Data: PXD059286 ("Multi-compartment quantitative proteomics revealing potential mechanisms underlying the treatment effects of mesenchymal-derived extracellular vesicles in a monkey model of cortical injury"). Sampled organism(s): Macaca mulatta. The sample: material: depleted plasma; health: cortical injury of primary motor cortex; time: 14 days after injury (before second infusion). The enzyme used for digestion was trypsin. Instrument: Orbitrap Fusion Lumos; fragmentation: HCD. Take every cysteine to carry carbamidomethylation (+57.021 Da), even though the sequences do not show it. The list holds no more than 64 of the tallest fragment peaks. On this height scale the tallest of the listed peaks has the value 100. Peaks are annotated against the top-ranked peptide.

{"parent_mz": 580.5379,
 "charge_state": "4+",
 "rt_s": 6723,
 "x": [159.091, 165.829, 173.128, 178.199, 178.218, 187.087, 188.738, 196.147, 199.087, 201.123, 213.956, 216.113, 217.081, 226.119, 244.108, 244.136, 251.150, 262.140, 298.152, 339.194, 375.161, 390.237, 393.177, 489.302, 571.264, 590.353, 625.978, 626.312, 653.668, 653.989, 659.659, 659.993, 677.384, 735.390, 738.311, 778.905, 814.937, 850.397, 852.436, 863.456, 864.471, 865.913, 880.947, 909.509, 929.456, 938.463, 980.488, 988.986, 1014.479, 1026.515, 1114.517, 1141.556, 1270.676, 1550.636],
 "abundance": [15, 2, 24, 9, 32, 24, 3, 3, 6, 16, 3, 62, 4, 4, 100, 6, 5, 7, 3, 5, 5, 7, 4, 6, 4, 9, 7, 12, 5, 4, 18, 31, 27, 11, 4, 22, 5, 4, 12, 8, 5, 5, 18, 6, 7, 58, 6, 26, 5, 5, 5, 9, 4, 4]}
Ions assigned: [(262.140, "y2 +DK"), (390.237, "y3 +K"), (489.302, "y4 +V"), (590.353, "y5 +T"), (677.384, "y6 +S"), (339.194, "y6^2"), (863.456, "y7 +W"), (1026.515, "y8 +Y"), (1141.556, "y9 +D"), (735.390, "y12^2 +SLK"), (778.905, "y13^2 +S"), (852.436, "y14^2 +F"), (880.947, "y15^2 +G"), (938.463, "y16^2 +D"), (625.978, "y16^3"), (988.986, "y17^2 +T"), (659.659, "y17^3"), (244.108, "b2 +GW"), (929.456, "y16-H2O^2"), (216.113, "a2"), (173.128, "int(VT-CO)"), (201.123, "int(VT)"), (217.081, "int(TD)"), (159.091, "imm W"), (626.312, "y16^3 M+1"), (659.993, "y17^3 M+1")]
Proposed peptides: {"GWVTDGFSSLKDYWSTVKDK": 0.99}
PTMs: none; Elemental formula: C107H155N25O33; Theoretical neutral mass: 2318.1219 Da; Precursor error: +0.3 ppm; Share of listed intensity explained: 75%; Backbone bonds with an ion: 15 of 19; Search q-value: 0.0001; Protein match: Apolipoprotein C-III (EGK_06927, G7NC97); Position in protein: 79-98; Taxon: Macaca mulatta; Order not shown by the fragments: G1-W2, S9-K11, D19-K20